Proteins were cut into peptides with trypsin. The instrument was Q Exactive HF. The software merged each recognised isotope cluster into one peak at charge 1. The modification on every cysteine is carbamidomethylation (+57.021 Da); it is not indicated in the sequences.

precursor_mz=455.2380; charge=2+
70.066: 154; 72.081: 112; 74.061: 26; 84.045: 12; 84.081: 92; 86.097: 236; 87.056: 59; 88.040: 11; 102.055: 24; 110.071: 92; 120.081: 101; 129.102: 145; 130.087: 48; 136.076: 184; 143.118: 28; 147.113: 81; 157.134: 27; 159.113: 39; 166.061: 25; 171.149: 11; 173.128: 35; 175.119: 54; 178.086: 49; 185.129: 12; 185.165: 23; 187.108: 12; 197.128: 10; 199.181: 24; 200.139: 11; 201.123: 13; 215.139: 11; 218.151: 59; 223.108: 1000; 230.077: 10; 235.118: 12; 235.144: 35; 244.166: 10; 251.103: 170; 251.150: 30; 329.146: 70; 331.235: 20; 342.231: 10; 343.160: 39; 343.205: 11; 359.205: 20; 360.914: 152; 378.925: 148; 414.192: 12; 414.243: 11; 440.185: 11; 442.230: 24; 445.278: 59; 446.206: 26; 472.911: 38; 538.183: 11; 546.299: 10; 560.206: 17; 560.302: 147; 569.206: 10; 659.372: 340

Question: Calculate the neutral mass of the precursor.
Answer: The calculation (m/z − 1.00728) × 2 returns 908.461 Da.

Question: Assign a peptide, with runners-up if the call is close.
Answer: SYVDNLAK
Reliability: 0.99

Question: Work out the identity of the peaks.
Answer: {"72.081": "Imm-V", "84.081": "Imm-K-17", "86.097": "Imm-L/I", "87.056": "Imm-N", "88.040": "Imm-D", "129.102": "y1-18", "130.087": "y1-17", "136.076": "Imm-Y", "147.113": "y1", "157.134": "int LA-28", "185.129": "int LA", "200.139": "y2-18", "201.123": "y2-17", "218.151": "y2", "223.108": "a2", "230.077": "int DN", "251.103": "b2", "329.146": "int VDN", "331.235": "y3", "343.160": "int DNL", "442.230": "int VDNL", "445.278": "y4", "560.302": "y5", "659.372": "y6"}

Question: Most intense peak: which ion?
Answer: m/z 223.108 corresponds to a2, i.e. the first 2 residues (SY), charge 1+, minus CO.

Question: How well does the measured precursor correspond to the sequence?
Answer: Expected m/z 455.2374; deviation +1.2 ppm.